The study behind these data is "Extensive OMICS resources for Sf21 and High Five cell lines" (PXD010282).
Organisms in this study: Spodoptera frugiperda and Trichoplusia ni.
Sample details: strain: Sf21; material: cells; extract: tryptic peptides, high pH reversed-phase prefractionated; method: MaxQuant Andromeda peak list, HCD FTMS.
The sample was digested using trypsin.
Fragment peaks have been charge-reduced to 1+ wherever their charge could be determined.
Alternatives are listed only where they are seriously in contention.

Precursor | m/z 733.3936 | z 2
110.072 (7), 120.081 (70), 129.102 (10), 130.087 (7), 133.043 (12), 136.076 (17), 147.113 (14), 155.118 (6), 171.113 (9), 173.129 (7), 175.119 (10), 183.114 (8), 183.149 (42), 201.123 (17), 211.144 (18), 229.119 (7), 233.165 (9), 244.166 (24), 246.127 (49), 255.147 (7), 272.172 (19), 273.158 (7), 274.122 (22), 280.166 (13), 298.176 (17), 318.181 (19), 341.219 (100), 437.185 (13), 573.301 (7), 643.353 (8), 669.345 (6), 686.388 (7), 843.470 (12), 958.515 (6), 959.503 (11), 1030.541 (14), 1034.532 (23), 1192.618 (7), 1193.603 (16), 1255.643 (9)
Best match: PLSIEEIEVDPPK (0.99)
Elemental formula: C66H108N14O23
Monoisotopic mass: 1464.7712 Da
Precursor error: +1.0 ppm
Observed mass: 1464.773 Da
Fragment ions:
110.072 7 none
120.081 70 none
129.102 10 y1-H2O
130.087 7 y1-NH3
133.043 12 none
136.076 17 none
147.113 14 y1
155.118 6 none
171.113 9 none
173.129 7 none
175.119 10 none
183.114 8 none
183.149 42 a2
201.123 17 none
211.144 18 b2
229.119 7 none
233.165 9 none
244.166 24 y2
246.127 49 none
255.147 7 none
272.172 19 none
273.158 7 none
274.122 22 none
280.166 13 b3-H2O
298.176 17 b3
318.181 19 none
341.219 100 y3
437.185 13 none
573.301 7 none
643.353 8 none
669.345 6 b6
686.388 7 none
843.470 12 none
958.515 6 none
959.503 11 none
1030.541 14 none
1034.532 23 none
1192.618 7 none
1193.603 16 none
1255.643 9 y11